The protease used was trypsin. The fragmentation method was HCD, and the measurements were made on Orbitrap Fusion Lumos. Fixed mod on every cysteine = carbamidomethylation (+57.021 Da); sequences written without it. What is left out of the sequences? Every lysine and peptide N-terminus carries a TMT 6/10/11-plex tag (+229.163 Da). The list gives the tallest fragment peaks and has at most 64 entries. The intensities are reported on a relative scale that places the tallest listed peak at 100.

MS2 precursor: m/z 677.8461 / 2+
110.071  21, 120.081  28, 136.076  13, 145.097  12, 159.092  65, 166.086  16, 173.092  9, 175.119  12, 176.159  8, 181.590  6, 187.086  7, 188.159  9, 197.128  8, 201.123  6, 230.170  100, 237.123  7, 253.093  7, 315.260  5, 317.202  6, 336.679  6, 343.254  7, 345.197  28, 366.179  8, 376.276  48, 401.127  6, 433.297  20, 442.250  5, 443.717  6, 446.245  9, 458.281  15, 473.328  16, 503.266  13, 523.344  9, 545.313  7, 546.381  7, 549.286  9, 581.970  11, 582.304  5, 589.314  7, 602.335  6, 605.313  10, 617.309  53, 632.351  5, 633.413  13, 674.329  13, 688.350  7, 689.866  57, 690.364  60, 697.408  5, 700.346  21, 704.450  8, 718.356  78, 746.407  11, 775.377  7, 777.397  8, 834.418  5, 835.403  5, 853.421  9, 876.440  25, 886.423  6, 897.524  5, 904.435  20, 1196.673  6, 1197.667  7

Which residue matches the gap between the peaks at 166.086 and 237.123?
With a residue mass of 71.037, alanine (A) matches the gap of 71.037.

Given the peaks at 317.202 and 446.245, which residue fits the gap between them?
The step is 129.043; glutamate (E) has residue mass 129.043 and matches it.

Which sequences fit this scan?
- SEGNTWLTAF | 99%

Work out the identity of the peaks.
imm F at 120.081, imm W at 159.092, y1 at 166.086, intact tag at 230.170, y2 at 237.123, b1 at 317.202, b2 at 446.245, b3 at 503.266, a4 at 589.314, b4 at 617.309, a5 at 690.364, b5-18 at 700.346, b5 at 718.356, y7-18 at 834.418, y7-17 at 835.403, a6 at 876.440, b6-18 at 886.423, b6 at 904.435

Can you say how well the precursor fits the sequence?
Theory gives m/z 677.8457; the error is then +0.6 ppm.